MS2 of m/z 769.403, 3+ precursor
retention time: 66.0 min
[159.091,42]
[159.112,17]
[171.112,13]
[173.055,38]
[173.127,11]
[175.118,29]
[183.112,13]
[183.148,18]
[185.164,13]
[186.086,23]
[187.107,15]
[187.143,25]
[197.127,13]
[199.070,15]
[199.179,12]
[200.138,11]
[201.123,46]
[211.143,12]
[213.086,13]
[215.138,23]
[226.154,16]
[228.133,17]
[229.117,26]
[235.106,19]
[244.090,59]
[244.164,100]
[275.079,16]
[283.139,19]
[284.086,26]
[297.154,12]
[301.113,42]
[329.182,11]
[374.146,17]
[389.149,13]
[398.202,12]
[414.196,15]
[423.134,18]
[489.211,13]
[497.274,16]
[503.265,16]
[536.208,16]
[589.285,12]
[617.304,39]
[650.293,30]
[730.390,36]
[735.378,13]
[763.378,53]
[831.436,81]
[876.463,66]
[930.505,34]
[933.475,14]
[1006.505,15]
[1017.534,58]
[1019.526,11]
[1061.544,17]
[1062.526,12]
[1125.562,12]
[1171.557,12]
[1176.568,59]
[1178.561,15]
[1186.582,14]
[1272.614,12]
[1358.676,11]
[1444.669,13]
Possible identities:
  KVFC(+57.02)DILGQDLSVTLNC(+57.02)VPK (prob. 99%)
Modified residues: carbamidomethylation on C4 and carbamidomethylation on C17; Formula: C101H168N26O31S2; Monoisotopic mass: 2305.1810 Da; Intensity explained: 73%; Cleavages seen: 13 of 19; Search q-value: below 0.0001; Residues the ladder does not order: K1-D5, C17-V18, P19-K20
Fragment matches:
* 159.112 = int(SV-CO)
* 171.112 = int(LG)
* 173.127 = int(LS-CO)
* 183.112 = int(LS-H2O)
* 186.086 = int(GQ)
* 187.107 = int(SV)
* 187.143 = int(TL-CO)
* 197.127 = int(VP)
* 200.138 = int(LN-CO)
* 201.123 = int(LS)
* 211.143 = b2-NH3
* 215.138 = int(TL)
* 226.154 = y2-H2O
* 228.133 = int(LN)
* 229.117 = int(DI)
* 244.090 = int(QD)
* 244.164 = y2
* 275.079 = int(NC(+57.02))
* 301.113 = int(GQD)
* 329.182 = int(TLN)
* 374.146 = int(NC(+57.02)V)
* 389.149 = int(C(+57.02)DI)
* 414.196 = int(LGQD)
* 423.134 = int(FC(+57.02)D)
* 489.211 = int(TLNC(+57.02))
* 503.265 = y4
* 617.304 = y5
* 650.293 = b5
* 730.390 = y6
* 735.378 = a6
* 763.378 = b6
* 831.436 = y7
* 876.463 = b7
* 930.505 = y8
* 933.475 = b8
* 1017.534 = y9
* 1061.544 = b9
* 1176.568 = b10
* 1272.614 = b11-NH3
* 1358.676 = b12-H2O

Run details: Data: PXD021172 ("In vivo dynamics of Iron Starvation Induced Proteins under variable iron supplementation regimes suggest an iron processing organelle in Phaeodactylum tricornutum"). Species sampled: Phaeodactylum tricornutum. Experimental condition: material: cells. Protease: trypsin. Recorded on Q Exactive Plus.